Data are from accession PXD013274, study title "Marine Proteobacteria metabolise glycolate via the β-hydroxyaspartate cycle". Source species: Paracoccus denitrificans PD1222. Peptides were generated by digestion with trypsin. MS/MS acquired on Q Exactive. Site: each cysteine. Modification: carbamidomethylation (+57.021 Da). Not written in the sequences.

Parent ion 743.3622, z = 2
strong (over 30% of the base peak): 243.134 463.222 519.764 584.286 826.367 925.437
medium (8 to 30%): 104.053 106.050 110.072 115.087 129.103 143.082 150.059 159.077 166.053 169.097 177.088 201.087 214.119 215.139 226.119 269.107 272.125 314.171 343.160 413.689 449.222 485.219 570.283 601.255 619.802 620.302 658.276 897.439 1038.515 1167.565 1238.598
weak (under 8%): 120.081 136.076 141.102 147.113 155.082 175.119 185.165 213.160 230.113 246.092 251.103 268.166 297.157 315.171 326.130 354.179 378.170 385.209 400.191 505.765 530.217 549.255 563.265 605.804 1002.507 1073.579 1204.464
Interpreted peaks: y1 106.050, y2 177.088, b2 269.107, b3 326.130, b5 530.217, b6 601.255, b7 658.276, b8²⁺ 378.170, b9 826.367, b9²⁺ 413.689, b10 925.437, b10²⁺ 463.222, b11 1038.515, b11²⁺ 519.764, b12 1167.565, b12²⁺ 584.286, b13 1238.598, b13²⁺ 619.802, y2-H2O 159.077, y3-H2O 230.113, a10 897.439, internal-AA-CO 115.087, internal-PA-CO 141.102, internal-AA 143.082, internal-GP 155.082, internal-PA 169.097, internal-VI-CO 185.165, internal-EA 201.087, internal-VI 213.160, internal-AAA 214.119, internal-IE-CO 215.139, internal-AGP 226.119, internal-IE 243.134, internal-PAV 268.166, internal-EAA 272.125, internal-AGPA 297.157, internal-IEA 314.171, internal-EAAA 343.160, internal-IEAA 385.209, imm(M) 104.053, imm(H) 110.072, imm(F) 120.081, b13²⁺ 13C 620.302
Leading candidate: MHGFGAGPAVIEAAAS (99%)
Mods: none
Precursor mass error: +1.1 ppm
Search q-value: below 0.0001
Protein match: DUF983 domain-containing protein (Pden_3981, A1B953)
Position in protein: 124-139